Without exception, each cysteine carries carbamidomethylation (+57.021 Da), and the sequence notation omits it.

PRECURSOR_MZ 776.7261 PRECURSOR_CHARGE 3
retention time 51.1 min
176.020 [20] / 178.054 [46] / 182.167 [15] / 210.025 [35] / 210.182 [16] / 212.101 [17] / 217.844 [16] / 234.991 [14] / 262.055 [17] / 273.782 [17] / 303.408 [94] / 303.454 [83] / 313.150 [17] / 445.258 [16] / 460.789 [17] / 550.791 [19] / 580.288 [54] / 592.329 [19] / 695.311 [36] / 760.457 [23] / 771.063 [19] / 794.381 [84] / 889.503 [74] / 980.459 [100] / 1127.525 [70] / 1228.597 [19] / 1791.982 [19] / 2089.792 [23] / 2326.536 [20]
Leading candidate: AGPLRHKEPNTFWVDNYQR, 0.90
Modifications: none; Elemental formula: C105H154N32O29; Precursor mass error: +0.2 ppm; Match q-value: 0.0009; Protein: Exosome complex component RRP40 (Dvir\GJ22758, B4LVK2); Protein positions: 44-62; Taxon: Drosophila virilis; Neutral mass: 2327.156 Da
Ion assignments:
int. PN: 212.101
int. PNT: 313.150
b8++: 445.258
y4+: 580.288
b11-H2O++: 592.329
y5+: 695.311
b7+: 760.457
precursor-NH3+++: 771.063
y6+: 794.381
b8+: 889.503
y7+: 980.459
y8+: 1127.525

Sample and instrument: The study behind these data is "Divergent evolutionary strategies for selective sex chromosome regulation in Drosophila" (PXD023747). Sample origin: Drosophila virilis. Experimental condition: treatment: FLAG-only control pull-down; extract: anti-FLAG affinity purification, on-bead tryptic digest. The protein sample was treated with trypsin for digestion. The spectra come from Q Exactive HF, and fragmentation was by HCD.